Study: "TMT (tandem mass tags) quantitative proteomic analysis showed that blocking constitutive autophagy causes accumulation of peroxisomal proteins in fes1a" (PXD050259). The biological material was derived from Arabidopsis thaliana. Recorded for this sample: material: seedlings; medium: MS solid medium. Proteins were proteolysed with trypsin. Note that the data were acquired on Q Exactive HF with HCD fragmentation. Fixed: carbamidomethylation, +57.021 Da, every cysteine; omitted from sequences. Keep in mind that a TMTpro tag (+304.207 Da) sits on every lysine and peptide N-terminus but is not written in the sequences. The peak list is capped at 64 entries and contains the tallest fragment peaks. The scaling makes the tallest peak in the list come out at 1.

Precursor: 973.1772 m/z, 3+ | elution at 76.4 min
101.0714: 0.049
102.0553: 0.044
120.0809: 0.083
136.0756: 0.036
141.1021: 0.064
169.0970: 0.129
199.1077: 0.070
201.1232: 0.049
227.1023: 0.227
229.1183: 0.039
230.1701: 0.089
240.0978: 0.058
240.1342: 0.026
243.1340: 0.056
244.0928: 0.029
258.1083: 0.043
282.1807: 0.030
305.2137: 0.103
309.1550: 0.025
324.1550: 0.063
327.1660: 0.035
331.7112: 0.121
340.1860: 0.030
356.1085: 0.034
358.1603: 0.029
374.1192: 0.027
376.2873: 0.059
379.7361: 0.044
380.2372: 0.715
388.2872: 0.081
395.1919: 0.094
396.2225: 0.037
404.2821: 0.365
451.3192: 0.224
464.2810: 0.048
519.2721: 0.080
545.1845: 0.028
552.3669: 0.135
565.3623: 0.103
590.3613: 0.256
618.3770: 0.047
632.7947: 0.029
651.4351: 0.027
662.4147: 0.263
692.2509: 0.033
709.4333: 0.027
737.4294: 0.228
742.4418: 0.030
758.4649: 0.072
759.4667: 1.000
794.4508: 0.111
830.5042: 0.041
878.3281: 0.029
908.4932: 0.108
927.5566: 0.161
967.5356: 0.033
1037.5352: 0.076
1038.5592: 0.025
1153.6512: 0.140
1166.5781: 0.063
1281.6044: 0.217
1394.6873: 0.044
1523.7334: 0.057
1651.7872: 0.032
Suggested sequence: VWFGNEEDLEQLPEPAPPNK
How sure: 0.99
Theoretical neutral mass: 2916.5155 Da
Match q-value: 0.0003
Source protein: Nucleic acid-binding, OB-fold-like protein (F24G16.250, Q9M1X8)
Position in protein: 207-226
Taxon: Arabidopsis thaliana
Order not shown by the fragments: P13-E14
Marked peaks: {"759.4667": "y4", "380.2372": "y4(2+)", "404.2821": "b1", "662.4147": "y3", "590.3613": "b2", "737.4294": "b3", "227.1023": "internal PE", "451.3192": "y1", "1281.6044": "b8", "927.5566": "y6", "1153.6512": "y8", "169.0970": "internal PA", "331.7112": "y3(2+)", "794.4508": "b4", "908.4932": "b5", "305.2137": "whole tag", "565.3623": "y2", "395.1919": "internal PEPA", "120.0809": "immonium F", "1037.5352": "b6", "199.1077": "internal PE-28", "141.1021": "internal PA-28", "1166.5781": "b7", "324.1550": "internal PEP", "376.2873": "a1", "240.0978": "internal EQ-18", "1523.7334": "b10", "243.1340": "internal LE", "201.1232": "internal DL-28", "101.0714": "immonium Q", "464.2810": "y6(2+)", "102.0553": "immonium E", "1394.6873": "b9", "258.1083": "internal EQ", "830.5042": "y5", "229.1183": "internal DL", "356.1085": "internal EED-18", "1651.7872": "b11", "340.1860": "internal LPE", "742.4418": "y4-17", "244.0928": "internal NE", "358.1603": "internal EDL", "709.4333": "a3", "374.1192": "internal EED", "309.1550": "internal PPN"}